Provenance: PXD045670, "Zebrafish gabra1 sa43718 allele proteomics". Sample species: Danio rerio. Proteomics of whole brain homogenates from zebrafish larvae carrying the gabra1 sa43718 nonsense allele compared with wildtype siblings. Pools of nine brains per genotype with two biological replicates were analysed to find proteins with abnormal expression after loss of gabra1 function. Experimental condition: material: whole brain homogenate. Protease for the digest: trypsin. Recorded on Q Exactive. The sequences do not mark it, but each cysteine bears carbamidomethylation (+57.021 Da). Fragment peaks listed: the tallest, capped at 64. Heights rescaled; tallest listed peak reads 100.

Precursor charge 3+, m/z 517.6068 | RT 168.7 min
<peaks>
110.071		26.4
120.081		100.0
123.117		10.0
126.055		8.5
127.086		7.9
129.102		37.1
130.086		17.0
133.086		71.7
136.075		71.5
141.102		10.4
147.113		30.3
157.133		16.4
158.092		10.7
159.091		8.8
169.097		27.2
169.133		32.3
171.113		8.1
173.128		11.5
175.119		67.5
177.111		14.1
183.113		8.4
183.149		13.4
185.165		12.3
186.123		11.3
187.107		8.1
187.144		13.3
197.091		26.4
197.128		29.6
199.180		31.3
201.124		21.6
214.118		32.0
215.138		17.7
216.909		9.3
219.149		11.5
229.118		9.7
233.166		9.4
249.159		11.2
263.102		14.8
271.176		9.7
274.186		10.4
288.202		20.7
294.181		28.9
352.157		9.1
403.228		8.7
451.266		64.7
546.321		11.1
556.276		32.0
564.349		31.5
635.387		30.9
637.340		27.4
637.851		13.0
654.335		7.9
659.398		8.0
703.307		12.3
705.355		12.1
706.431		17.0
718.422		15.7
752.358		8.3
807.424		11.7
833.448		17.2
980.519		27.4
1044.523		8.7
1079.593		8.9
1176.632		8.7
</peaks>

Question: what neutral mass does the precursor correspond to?
With 1.00728 as the proton mass, (m/z − 1.00728) × 3 = 1549.799 Da.

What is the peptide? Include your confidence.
{"VNPPVFDM[+15.9949]ALYLR": "confident, 99%"}

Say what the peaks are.
120.081 = imm. F, 136.075 = imm. Y, 175.119 = y1, 451.266 = y3, 556.276 = int PPVFD, 214.118 = b2, 564.349 = y4, 635.387 = y5, 294.181 = int PPV, 980.519 = y8-CH4SO, 637.340 = b6-NH3, 197.091 = b2-NH3, 288.202 = y2, 833.448 = y7-CH4SO, 718.422 = y6-CH4SO, 703.307 = int PPVFDM[+15.9949], 186.123 = a2, 158.092 = y1-NH3, 271.176 = y2-NH3, 1079.593 = y9-CH4SO, 1176.632 = y10-CH4SO, 1044.523 = y8, 752.358 = b7-NH3

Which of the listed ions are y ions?
y1, y2, y3, y4, y5 and y8.